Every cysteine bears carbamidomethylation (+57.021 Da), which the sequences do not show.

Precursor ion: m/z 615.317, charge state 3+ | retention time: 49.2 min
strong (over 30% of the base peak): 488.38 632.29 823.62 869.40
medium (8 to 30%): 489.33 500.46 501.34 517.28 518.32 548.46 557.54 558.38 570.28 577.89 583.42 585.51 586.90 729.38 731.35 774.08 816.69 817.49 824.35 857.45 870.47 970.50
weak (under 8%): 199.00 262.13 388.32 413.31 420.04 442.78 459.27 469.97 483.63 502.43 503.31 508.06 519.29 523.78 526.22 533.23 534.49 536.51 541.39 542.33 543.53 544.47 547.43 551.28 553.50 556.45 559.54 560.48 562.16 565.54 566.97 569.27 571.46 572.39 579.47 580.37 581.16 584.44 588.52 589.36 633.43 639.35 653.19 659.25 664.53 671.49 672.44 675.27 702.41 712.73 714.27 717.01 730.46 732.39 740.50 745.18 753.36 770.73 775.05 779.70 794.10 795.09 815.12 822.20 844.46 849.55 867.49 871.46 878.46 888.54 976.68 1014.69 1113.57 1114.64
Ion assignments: 517.28 (y4+); 632.29 (y5+ +D); 731.35 (y6+ +V); 878.46 (y7+ +F); 488.38 (y8++ +P); 774.08 (y13++); 823.62 (y14++ +V); 869.40 (b8+); 1113.57 (b10+ +PF); 557.54 (b10++); 548.46 (b10-H2O++); 518.32 (y4+ M+1); 633.43 (y5+ M+1); 732.39 (y6+ M+1); 870.47 (b8+ M+1); 1114.64 (b10+ M+1)
ID: VVVNDKDVPFVDPNMR (very strong, 99%)
Elemental formula: C81H130N22O25S
Share of listed intensity explained: 42%
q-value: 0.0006
Protein: carbamoyl-phosphate synthase (ammonia) (TCDM_06187, V5DDF4)
Protein positions: 146-161
Species: Trypanosoma cruzi
Precursor neutral mass: 1842.929 Da

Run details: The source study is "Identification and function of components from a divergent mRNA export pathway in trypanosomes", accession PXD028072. Sample source (organism): Trypanosoma cruzi Dm28c. Digestion enzyme: trypsin. Recorded on LTQ Orbitrap XL ETD. Fragments were measured at unit resolution, so match them within 0.5 m/z.